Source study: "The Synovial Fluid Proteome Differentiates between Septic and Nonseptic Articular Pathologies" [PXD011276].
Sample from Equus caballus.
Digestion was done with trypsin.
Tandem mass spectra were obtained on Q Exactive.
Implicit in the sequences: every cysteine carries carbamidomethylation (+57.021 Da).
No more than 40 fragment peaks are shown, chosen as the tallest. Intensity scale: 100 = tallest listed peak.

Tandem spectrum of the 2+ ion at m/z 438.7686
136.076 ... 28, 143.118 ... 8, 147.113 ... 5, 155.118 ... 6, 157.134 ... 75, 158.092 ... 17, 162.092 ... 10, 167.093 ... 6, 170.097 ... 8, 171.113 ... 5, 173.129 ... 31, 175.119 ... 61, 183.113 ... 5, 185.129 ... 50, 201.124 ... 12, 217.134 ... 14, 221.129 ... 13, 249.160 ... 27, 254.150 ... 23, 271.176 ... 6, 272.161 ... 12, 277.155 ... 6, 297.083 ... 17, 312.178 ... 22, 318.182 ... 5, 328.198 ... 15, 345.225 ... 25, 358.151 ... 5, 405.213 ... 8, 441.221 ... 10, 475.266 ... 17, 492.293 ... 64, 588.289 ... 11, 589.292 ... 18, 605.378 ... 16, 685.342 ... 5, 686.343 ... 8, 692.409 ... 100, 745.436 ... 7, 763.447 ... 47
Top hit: LASLFGIR [secure]
Chemical formula: C41H69N11O10
Calculated monoisotopic mass: 875.5229 Da
Precursor error: -0.3 ppm
Protein: Coagulation factor V (F5, F7DZ01)
Species: Equus caballus
Stretches of unproven order: G6-I7
Matched peaks: int. GI-28 (143.118); a2 (157.134); y1-17 (158.092); int. GI (171.113); int. SL-28 (173.129); y1 (175.119); int. SL-18 (183.113); b2 (185.129); int. SL (201.124); b3-18 (254.150); y2-17 (271.176); b3 (272.161); int. LFG (318.182); y3-17 (328.198); y3 (345.225); int. SLFG (405.213); y4-17 (475.266); y4 (492.293); y5 (605.378); y6 (692.409); y7-18 (745.436); y7 (763.447)